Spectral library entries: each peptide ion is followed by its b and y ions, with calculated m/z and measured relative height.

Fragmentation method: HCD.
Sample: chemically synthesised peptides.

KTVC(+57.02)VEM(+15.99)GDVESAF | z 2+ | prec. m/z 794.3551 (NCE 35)
166.086 999 y1
237.123 338 y2
329.218 159 b3
432.701 70 b7++
489.249 124 b4
518.726 241 b9++
568.260 60 b10++
588.317 361 b5
717.360 198 b6
864.395 62 b7
1036.444 596 b9
1135.512 143 b10
1264.555 70 b11

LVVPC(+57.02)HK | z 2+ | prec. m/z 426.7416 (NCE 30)
147.113 99 y1
213.160 984 b2
271.131 148 y4++
284.172 344 y2
312.228 24 b3
320.665 117 y5++
444.202 169 y3
541.255 999 y4
640.324 675 y5
739.392 80 y6

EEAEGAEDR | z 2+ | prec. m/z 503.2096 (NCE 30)
175.119 177 y1
259.092 180 b2
419.188 218 y3
547.247 999 y5
676.290 428 y6
747.327 814 y7

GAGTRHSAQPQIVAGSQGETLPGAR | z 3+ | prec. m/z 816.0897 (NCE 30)
303.178 59 y3
400.230 412 y4
433.715 87 b9++
482.241 101 b10++
546.271 971 b11++
572.291 66 y12++
602.813 999 b12++
652.347 660 b13++
687.865 370 b14++
716.376 113 b15++
790.923 91 y16++
800.426 306 y8
866.423 418 b9
928.485 206 y9
967.477 105 b20++
1015.517 161 y10
1072.538 559 y11
1072.546 559 b22++
1143.575 551 y12
1204.618 97 b12
1242.644 293 y13

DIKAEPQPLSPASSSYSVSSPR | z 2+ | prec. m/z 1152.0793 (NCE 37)
175.119 73 y1
229.118 107 b2
272.172 166 y2
357.213 130 b3
359.204 109 y3
428.250 648 b4
446.236 146 y4
545.304 46 y5
557.293 594 b5
612.796 68 y12++
632.336 132 y6
656.312 49 y13++
761.381 141 y15++
782.404 88 b7
795.400 66 y7
882.432 80 y8
969.464 96 y9
1056.496 167 y10
1127.533 63 y11
1224.585 962 y12
1311.618 561 y13
1424.702 92 y14
1521.754 999 y15
1746.866 868 y17
1875.908 108 y18
1946.945 64 y19

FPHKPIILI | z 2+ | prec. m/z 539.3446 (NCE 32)
132.102 352 y1
245.128 344 b2
245.186 999 y2
358.270 24 y3
360.713 191 b6++
382.187 299 b3
417.255 724 b7++
465.810 331 y8++
473.797 268 b8++
510.282 210 b4
568.407 175 y5
607.335 33 b5
696.502 144 y6
720.419 438 b6
833.503 880 b7
930.614 40 y8
946.587 164 b8

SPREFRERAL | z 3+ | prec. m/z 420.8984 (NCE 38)
132.102 351 y1
185.092 70 b2
203.139 128 y2
322.696 31 y5++
341.193 489 b3
359.240 238 y3
387.206 133 b6++
396.230 999 y6++
460.751 424 y7++
470.236 599 b4
488.283 465 y4
529.778 47 b8++
538.802 36 y8++
617.304 88 b5
773.405 31 b6
902.448 57 b7

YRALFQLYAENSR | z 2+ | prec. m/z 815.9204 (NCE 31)
175.119 582 y1
262.151 159 y2
320.172 558 b2
376.194 882 y3
391.209 157 b3
446.756 72 b7++
504.293 130 b4
505.237 169 y4
563.806 38 b9++
576.274 375 y5
651.361 180 b5
728.865 60 b12++
734.389 251 y12++
739.337 651 y6
779.420 366 b6
852.421 589 y7
892.504 397 b7
980.480 667 y8
1055.567 485 b8
1126.604 278 b9
1127.548 738 y9
1240.632 359 y10
1255.647 733 b10
1311.669 999 y11
1369.690 176 b11
1456.722 168 b12